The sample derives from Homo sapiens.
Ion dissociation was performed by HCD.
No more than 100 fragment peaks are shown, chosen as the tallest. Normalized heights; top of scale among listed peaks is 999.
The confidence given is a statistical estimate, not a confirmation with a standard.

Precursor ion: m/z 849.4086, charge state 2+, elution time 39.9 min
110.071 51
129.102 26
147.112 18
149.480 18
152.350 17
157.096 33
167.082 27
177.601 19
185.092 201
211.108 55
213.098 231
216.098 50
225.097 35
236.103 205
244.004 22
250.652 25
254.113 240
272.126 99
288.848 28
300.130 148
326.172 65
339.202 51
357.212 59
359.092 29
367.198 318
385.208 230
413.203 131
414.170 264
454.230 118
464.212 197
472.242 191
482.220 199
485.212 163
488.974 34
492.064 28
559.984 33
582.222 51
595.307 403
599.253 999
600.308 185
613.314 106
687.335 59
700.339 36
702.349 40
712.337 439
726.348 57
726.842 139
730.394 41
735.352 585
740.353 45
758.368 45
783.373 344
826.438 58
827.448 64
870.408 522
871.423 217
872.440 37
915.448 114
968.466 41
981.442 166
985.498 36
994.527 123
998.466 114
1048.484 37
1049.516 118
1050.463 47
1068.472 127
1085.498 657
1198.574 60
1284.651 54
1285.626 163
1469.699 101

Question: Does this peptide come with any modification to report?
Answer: Reportable modification: yes; acetylation on the N-terminus.

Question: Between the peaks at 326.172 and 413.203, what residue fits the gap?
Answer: Observed 87.031, residue mass 87.032, matched to serine (S).

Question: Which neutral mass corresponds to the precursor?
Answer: Using (m/z − 1.00728) × 2, the mass is 1696.803 Da.

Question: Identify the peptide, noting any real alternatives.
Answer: (ac)-SVPSSLSQSAINANSHG
Confidence: 99%
Competing matches: none close

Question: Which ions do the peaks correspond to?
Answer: 110.07 Imm-H, 157.10 int(PS-28), 167.08 int(PS-18), 185.09 int(PS), 211.11 b2-18, 213.10 y2, 216.10 int(SQ), 225.10 int(SH), 254.11 int(PSS-18), 272.13 int(PSS), 300.13 y3, 326.17 b3, 385.21 a4, 413.20 b4, 414.17 y4, 472.24 int(PSSLS), 482.22 b5-18, 485.21 y5, 582.22 y6-17, 595.31 b6-18, 599.25 y6, 613.31 b6, 712.34 y7, 726.35 y15-18^2, 726.84 y15-17^2, 735.35 y15^2, 783.37 y8, 870.41 y9, 915.45 b9, 968.47 b10-18, 981.44 y10-17, 998.47 y10, 1068.47 y11-17, 1085.50 y11, 1198.57 y12, 1284.65 b13, 1285.63 y13, 1469.70 y15

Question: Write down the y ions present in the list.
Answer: y2, y3, y4, y5, y6, y7, y8, y9, y10, y11, y12, y13 and y15.

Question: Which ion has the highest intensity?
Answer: The peak at m/z 599.253 is the ion y6, which here means the last 6 residues (NANSHG), charge 1+.

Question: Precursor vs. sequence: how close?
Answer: The expected m/z is 849.4081, making the error +0.6 ppm.

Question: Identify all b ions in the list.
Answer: b3, b4, b6, b9 and b13.